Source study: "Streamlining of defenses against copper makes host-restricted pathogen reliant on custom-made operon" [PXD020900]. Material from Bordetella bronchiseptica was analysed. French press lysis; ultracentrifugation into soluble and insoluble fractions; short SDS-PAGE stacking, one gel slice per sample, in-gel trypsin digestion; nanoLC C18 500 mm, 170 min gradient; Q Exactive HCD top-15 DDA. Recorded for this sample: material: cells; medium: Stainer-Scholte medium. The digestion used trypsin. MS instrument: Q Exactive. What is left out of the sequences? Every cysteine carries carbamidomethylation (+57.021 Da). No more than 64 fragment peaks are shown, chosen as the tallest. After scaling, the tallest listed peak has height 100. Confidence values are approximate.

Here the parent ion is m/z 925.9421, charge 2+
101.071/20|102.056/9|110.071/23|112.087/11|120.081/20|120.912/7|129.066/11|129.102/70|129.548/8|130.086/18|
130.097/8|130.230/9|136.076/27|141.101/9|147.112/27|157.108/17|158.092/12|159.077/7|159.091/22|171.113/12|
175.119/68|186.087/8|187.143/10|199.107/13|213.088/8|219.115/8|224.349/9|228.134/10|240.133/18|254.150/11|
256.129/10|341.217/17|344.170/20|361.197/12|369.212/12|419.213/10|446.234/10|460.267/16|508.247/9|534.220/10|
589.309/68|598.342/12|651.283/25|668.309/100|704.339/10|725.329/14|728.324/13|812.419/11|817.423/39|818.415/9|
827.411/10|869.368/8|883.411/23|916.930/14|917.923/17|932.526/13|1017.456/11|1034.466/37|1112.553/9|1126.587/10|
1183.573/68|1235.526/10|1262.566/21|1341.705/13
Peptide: RPQGGGDGPPDLDEVWR
How sure: 0.99
Formula: C79H119N25O27; Precursor mass error: -0.6 ppm; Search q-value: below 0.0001; Protein match: Protein HflK (hflK, A0ABR4RBU8); Position in protein: 30-46; Protein's organism: Bordetella bronchiseptica; Order taken from the database: R1-D7, P9-D11
Explained peaks: 101.071 = imm(Q), 102.056 = imm(E), 112.087 = imm(R-NH3), 157.108 = y1-H2O, 158.092 = y1-NH3, 159.091 = imm(W), 175.119 = y1, 186.087 = internal QG, 213.088 = internal PD, 344.170 = y2-NH3, 361.197 = y2, 460.267 = y3, 589.309 = y4, 651.283 = b7-NH3, 668.309 = b7, 704.339 = y5, 725.329 = b8, 817.423 = y6, 916.930 = parent-H2O(2+), 1034.466 = b11, 1183.573 = y10, 1262.566 = b13